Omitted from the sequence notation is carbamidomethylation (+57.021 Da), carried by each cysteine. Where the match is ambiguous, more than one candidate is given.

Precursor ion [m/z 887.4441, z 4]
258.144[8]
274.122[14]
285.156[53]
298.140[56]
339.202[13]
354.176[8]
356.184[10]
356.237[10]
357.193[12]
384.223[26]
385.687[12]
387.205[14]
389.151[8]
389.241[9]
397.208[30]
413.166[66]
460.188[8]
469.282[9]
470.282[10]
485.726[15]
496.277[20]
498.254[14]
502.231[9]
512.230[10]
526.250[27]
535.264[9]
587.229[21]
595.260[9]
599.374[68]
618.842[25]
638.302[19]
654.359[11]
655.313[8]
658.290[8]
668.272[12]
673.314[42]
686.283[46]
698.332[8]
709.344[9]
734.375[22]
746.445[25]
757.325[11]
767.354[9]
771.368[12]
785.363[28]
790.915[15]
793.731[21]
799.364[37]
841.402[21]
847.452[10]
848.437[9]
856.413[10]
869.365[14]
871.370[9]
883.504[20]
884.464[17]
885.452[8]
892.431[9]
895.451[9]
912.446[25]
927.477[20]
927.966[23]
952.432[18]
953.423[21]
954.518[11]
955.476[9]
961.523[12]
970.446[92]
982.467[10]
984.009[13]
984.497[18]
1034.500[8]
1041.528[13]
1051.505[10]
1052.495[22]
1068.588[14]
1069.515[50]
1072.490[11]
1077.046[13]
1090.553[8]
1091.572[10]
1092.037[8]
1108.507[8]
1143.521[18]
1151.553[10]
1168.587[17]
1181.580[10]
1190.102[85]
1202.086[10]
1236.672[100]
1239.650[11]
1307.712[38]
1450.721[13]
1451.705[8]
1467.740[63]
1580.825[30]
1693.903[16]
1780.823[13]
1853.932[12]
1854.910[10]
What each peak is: 389.241 y3, 599.374 y5, 746.445 y6, 883.504 y7, 1068.588 y9, 1236.672 y11, 618.842 y11++, 1307.712 y12, 654.359 y12++, 1467.740 y13, 734.375 y13++, 1580.825 y14, 790.915 y14++, 1693.903 y15, 847.452 y15++, 1853.932 y16, 927.477 y16++, 984.009 y17++, 1041.528 y18++, 1077.046 y19++, 1190.102 y21++, 793.731 y21+++, 285.156 b3, 384.223 b4, 673.314 b7, 841.402 b9, 970.446 b10, 1069.515 b11, 1168.587 b12, 258.144 y2-H2O, 1450.721 y13-NH3, 1181.580 y21-NH3++, 952.432 b10-H2O, 953.423 b10-NH3, 1051.505 b11-H2O, 1052.495 b11-NH3, 1151.553 b12-NH3, 274.122 int LC, 298.140 int PAE, 354.176 int APAN, 387.205 int LCL, 389.151 int DLC, 397.208 int PAEV, 413.166 int DPAE, 460.188 int ADLC, 496.277 int PAEVV, 502.231 int DLCL, 526.250 int PEADL, 638.302 int PANAHF, 686.283 int PEADLC
Candidates:
* VNAVSSDPAEVVPEADLCLICAPANAHFPLLEK (99%)
Chemical formula: C156H248N40O50S2; Precursor mass error: -1.7 ppm; Source protein: NAD/NADP octopine/nopaline dehydrogenase, alpha-helical domain-containing protein (TGGT1_290200, S7VXT3); Taxon: Toxoplasma gondii; Observed mass: 3545.747 Da

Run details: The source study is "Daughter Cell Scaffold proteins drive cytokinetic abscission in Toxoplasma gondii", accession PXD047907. organism=Toxoplasma gondii GT1. Tachyzoite lysates immunoprecipitated with anti-HA (Protein A beads); inputs urea/trypsin digested, IPs digested with iST kit (Trypsin/LysC); nanoLC C18 90 min gradient on Q Exactive HF, DDA top20 HCD. Sample details: material: tachyzoites. For digestion, trypsin was used.